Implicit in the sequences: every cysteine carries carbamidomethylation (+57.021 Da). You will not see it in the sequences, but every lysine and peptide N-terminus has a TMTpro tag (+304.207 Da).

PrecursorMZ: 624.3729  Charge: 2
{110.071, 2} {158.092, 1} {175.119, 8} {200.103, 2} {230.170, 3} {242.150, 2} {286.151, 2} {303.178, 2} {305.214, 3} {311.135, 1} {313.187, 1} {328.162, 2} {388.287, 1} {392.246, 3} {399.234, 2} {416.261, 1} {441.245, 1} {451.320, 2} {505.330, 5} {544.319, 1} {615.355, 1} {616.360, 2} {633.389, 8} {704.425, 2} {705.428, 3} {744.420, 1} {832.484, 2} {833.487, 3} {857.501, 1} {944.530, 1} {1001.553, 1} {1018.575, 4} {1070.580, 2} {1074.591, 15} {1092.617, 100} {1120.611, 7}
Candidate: SLQAQLQR
Posterior probability: 99%
PTMs: only the fixed ones | Molecular formula: C47[13C]7H95N15[15N]2O16 | Error: -0.5 ppm | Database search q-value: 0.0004 | Taxon: Mus musculus | Measured neutral mass: 1246.731 Da | Residues whose order the peaks leave open: none
Peak labels:
{110.071, 2}[unassigned] {158.092, 1}[y1-NH3] {175.119, 8}[y1] {200.103, 2}[unassigned] {230.170, 3}[unassigned] {242.150, 2}[unassigned] {286.151, 2}[y2-NH3] {303.178, 2}[y2] {305.214, 3}[tag ion] {311.135, 1}[unassigned] {313.187, 1}[unassigned] {328.162, 2}[unassigned] {388.287, 1}[unassigned] {392.246, 3}[b1] {399.234, 2}[y3-NH3] {416.261, 1}[y3] {441.245, 1}[unassigned] {451.320, 2}[unassigned] {505.330, 5}[b2] {544.319, 1}[y4] {615.355, 1}[y5] {616.360, 2}[b3-NH3] {633.389, 8}[b3] {704.425, 2}[b4] {705.428, 3}[unassigned] {744.420, 1}[unassigned] {832.484, 2}[b5] {833.487, 3}[unassigned] {857.501, 1}[unassigned] {944.530, 1}[unassigned] {1001.553, 1}[unassigned] {1018.575, 4}[unassigned] {1070.580, 2}[unassigned] {1074.591, 15}[unassigned] {1092.617, 100}[unassigned] {1120.611, 7}[unassigned]

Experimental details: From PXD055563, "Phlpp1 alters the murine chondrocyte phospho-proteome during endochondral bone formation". Taxon: Mus musculus. Conditions of this sample: material: chondrocytes; extract: total protein (unenriched); fraction: 04. The digest was prepared with trypsin. The instrument in this experiment was Orbitrap Fusion Lumos.